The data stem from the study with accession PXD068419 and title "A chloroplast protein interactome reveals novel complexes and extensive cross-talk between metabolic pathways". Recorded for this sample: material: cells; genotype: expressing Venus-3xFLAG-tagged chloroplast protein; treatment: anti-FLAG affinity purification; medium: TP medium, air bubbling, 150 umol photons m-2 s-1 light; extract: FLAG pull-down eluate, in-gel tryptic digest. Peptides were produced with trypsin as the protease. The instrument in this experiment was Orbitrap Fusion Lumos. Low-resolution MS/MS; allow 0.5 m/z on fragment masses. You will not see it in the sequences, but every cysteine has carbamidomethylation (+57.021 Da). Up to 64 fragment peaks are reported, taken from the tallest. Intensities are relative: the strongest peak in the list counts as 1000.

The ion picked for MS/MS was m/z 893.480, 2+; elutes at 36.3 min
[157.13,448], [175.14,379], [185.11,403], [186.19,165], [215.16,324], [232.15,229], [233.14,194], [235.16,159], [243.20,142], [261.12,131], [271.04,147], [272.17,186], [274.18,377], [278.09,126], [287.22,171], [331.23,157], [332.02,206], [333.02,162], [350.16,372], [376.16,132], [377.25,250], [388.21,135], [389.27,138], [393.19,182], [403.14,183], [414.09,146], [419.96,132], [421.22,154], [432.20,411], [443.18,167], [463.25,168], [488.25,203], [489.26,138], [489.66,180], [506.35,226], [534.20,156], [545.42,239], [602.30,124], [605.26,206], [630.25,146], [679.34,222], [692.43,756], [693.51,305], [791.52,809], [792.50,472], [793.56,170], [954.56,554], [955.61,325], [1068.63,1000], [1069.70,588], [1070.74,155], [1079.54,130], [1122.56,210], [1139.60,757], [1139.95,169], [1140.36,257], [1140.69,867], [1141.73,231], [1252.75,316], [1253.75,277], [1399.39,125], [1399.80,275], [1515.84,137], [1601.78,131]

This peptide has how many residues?
16 amino acid residues.

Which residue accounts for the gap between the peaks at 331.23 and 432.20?
The separation is 100.97, consistent with threonine (T) at residue mass 101.05.

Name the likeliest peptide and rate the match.
LASDFLANYVFLTVGR, high, 99%

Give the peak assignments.
m/z 157.13: a2+
m/z 175.14: y1+
m/z 185.11: b2+
m/z 215.16: y2-NH3+
m/z 232.15: y2+
m/z 272.17: b3+
m/z 331.23: y3+
m/z 432.20: y4+
m/z 506.35: a5+
m/z 534.20: b5+
m/z 545.42: y5+
m/z 692.43: y6+
m/z 693.51: y6+ 13C
m/z 791.52: y7+
m/z 792.50: y7+ 13C
m/z 954.56: y8+
m/z 955.61: y8+ 13C
m/z 1068.63: y9+
m/z 1069.70: y9+ 13C
m/z 1122.56: y10-NH3+
m/z 1139.60: y10+
m/z 1252.75: y11+
m/z 1253.75: y11+ 13C
m/z 1399.80: y12+
m/z 1601.78: y14+

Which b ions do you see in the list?
b2, b3 and b5.

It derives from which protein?
RNA helicase (CHLRE_10g427700v5, A0A2K3D9L7), residues 366 to 381.

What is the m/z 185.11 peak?
At m/z 185.11 the ion is b2+, which denotes the first 2 residues (LA), charge 1+.